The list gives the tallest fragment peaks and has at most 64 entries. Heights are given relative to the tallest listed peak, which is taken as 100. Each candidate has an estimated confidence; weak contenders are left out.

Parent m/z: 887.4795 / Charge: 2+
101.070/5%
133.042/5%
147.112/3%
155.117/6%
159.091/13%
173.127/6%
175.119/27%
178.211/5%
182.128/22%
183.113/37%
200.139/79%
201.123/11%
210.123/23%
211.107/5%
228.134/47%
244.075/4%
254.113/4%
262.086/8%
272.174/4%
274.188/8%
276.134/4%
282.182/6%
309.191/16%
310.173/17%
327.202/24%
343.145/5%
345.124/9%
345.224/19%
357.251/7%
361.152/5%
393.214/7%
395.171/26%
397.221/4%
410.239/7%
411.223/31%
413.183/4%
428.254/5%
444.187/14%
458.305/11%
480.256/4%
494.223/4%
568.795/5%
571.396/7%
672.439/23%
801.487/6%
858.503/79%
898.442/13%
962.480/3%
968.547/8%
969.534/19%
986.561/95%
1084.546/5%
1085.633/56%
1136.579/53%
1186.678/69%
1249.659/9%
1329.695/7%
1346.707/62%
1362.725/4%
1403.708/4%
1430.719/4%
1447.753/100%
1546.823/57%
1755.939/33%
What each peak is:
y1: 175.119
y2: 274.188
y3: 345.224
y4: 458.305
y5: 571.396
y6: 672.439
y7: 801.487
y8: 858.503
y9: 986.561
y10: 1085.633
y11: 1186.678
y12: 1346.707
y13: 1447.753
y14: 1546.823
b2: 228.134
b3: 327.202
b4: 428.254
y9-H2O: 968.547
y9-NH3: 969.534
y13-NH3: 1430.719
b2-H2O: 210.123
b2-NH3: 211.107
b3-H2O: 309.191
b3-NH3: 310.173
b4-H2O: 410.239
b4-NH3: 411.223
b8-H2O: 898.442
a1: 101.070
a2: 200.139
VT-CO internal: 173.127
VT-H2O internal: 183.113
VT internal: 201.123
TC(cam)-H2O internal: 244.075
TC(cam) internal: 262.086
VTC(cam)-H2O internal: 343.145
VTC(cam) internal: 361.152
imm. C(cam): 133.042
Match: QVVTC(cam)TVQGETLLAVR [very high, 99%]
Explained intensity: 79%; Cleavages seen: 14 of 15; Measured neutral mass: 1772.944 Da; Order taken from the database: Q1-V2

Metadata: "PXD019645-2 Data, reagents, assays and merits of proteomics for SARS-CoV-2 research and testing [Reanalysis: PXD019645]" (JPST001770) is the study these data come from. The peptides come from proteins digested with trypsin. Mass spectrometer: Orbitrap Fusion Lumos.